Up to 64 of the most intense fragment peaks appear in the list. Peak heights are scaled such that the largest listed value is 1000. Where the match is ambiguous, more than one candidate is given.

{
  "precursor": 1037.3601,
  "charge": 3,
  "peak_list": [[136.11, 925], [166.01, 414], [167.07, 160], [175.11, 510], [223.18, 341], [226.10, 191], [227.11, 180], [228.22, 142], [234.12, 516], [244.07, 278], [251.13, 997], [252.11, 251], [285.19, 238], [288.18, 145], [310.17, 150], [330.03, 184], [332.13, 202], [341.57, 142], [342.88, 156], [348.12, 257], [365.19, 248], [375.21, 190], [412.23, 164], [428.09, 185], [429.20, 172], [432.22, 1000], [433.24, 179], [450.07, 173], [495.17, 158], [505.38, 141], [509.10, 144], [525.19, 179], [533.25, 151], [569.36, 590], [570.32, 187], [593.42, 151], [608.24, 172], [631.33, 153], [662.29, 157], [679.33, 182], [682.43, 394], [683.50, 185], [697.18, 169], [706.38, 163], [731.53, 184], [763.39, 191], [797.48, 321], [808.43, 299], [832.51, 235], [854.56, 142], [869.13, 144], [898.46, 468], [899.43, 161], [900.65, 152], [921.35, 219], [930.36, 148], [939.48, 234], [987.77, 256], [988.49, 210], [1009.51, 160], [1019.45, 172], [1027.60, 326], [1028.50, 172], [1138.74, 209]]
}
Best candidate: none found

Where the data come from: Taxonomy: Mus musculus. Source instrument: Orbitrap Fusion Lumos. The fragment scans are low resolution (about ±0.5 m/z).